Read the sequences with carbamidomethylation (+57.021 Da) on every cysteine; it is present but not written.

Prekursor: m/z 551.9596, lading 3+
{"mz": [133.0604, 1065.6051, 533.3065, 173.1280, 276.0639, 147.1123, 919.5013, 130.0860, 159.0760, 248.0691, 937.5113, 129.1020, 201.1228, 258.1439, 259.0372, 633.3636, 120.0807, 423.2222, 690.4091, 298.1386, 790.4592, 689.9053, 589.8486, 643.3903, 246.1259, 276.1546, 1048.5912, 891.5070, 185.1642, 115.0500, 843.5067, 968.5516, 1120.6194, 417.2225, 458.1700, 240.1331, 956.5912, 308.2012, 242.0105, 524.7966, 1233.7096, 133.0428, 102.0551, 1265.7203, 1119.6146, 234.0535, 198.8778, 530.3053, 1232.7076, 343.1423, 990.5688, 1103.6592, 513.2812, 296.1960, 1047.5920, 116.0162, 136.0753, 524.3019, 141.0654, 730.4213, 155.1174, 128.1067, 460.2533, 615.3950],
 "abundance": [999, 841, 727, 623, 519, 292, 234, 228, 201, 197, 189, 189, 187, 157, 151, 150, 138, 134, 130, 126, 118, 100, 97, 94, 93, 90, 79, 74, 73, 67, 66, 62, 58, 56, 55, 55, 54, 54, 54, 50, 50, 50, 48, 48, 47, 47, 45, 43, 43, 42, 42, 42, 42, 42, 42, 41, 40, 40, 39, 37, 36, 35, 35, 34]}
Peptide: DCLSIPYRLIFEK (0.99)
Mods: only the fixed ones
Calculated mass: 1652.8596 Da
Protein match: DNA-dependent protein kinase catalytic subunit (PRKDC, P78527)
Neutral mass: 1652.857 Da
Fragment assignments: 102.0551 (imm. E) | 120.0807 (imm. F) | 129.1020 (y1-H2O) | 130.0860 (y1-NH3) | 133.0428 (imm. C(cam)) | 136.0753 (imm. Y) | 147.1123 (y1) | 173.1280 (internal LS-CO) | 201.1228 (internal LS) | 248.0691 (a2) | 258.1439 (y2-H2O) | 276.0639 (b2) | 276.1546 (y2) | 417.2225 (internal PYR) | 423.2222 (y3) | 458.1700 (b4-H2O) | 524.3019 (y8-H2O(2+)) | 524.7966 (y8-NH3(2+)) | 530.3053 (internal IPYR) | 533.3065 (y8(2+)) | 589.8486 (y9(2+)) | 633.3636 (y10(2+)) | 643.3903 (internal PYRLI) | 689.9053 (y11(2+)) | 690.4091 (y11(2+)+i) | 790.4592 (internal PYRLIF) | 968.5516 (y7) | 1047.5920 (y8-H2O) | 1065.6051 (y8) | 1265.7203 (y10)

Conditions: The sample was obtained from Homo sapiens. Sample details: strain: HEK293; material: cells; extract: total proteome; method: SILAC labelling; fraction: 05. Protein digestion was performed with trypsin. Method used for fragmentation: HCD.